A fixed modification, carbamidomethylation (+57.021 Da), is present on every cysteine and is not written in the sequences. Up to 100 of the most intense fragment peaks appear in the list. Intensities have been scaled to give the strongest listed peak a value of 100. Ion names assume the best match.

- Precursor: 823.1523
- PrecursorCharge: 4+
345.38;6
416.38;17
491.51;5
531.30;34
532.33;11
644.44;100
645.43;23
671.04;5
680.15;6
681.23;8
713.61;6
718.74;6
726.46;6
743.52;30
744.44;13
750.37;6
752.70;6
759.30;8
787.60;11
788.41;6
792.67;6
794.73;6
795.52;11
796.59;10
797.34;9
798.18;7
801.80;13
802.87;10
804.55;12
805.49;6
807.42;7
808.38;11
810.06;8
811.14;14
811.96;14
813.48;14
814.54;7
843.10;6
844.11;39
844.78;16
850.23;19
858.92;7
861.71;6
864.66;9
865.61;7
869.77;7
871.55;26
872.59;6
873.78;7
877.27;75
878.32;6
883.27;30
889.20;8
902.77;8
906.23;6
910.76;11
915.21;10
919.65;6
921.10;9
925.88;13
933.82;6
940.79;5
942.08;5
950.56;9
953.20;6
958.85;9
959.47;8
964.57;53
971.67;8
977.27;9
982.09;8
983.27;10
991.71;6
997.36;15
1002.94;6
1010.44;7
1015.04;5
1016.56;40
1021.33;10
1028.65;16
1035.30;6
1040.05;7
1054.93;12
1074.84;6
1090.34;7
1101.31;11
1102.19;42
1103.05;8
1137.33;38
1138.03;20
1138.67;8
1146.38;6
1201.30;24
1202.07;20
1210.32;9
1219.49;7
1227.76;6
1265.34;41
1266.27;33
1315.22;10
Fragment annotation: [(345.38, "y3"), (416.38, "y4"), (531.30, "y5"), (532.33, "y5 13C"), (644.44, "y6"), (645.43, "y6 13C"), (726.46, "y7-NH3"), (743.52, "y7"), (744.44, "y7 13C"), (844.11, "b16^2"), (864.66, "y23^3"), (871.55, "y8"), (872.59, "y8 13C"), (910.76, "y16^2"), (925.88, "y25^3"), (964.57, "y26^3"), (997.36, "y27^3"), (1016.56, "y28^3"), (1201.30, "b22-H2O^2"), (1210.32, "b22^2"), (1227.76, "y22^2"), (1265.34, "b23-H2O^2")]
Shortlist: {"ENGVDAIHPGYGFLSERDDFAQQVLDAGIR": "99%"}
Theoretical neutral mass: 3288.5800 Da
Mass error: +0.0 ppm
Explained intensity: 38%
Bond coverage: 14 of 29
Measured neutral mass: 3288.580 Da

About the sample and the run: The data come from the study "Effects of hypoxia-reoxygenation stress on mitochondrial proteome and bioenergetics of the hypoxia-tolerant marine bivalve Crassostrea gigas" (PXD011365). Taxon: Magallana gigas. Conditions of this sample: material: gill mitochondria; extract: phosphoprotein-enriched mitochondrial proteins. Digested with trypsin. The fragment scans are low resolution (about ±0.5 m/z).